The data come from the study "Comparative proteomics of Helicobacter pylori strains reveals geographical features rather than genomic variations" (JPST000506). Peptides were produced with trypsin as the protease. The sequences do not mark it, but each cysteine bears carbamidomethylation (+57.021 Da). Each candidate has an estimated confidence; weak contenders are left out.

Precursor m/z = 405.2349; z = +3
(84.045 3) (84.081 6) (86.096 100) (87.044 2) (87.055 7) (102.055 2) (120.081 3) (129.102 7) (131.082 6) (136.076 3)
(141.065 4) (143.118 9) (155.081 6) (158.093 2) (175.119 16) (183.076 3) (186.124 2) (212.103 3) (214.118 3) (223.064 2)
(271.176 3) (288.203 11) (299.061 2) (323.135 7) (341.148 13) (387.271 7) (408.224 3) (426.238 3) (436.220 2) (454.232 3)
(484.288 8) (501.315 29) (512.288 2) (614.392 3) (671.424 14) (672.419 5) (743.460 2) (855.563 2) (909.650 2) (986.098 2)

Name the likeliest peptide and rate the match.
#1 EAGTIAGLNVLR (prob. 99%)

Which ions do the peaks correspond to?
y1 = 175.119, y2 = 288.203, y3 = 387.271, y4 = 501.315, y5 = 614.392, y6 = 671.424, y1-17 = 158.093, y2-17 = 271.176, y4-17 = 484.288, b2-18 = 183.076, b4-18 = 341.148, b5-18 = 454.232, a1 = 102.055, int(NV-28) = 186.124, int(NV) = 214.118, E-18 immonium = 84.045, L/I immonium = 86.096, N immonium = 87.055

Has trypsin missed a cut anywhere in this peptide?
No.

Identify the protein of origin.
Chaperone protein DnaK (dnaK, P55994, Helicobacter pylori), residues 155 to 166.

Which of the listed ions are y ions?
y1, y2, y3, y4, y5 and y6.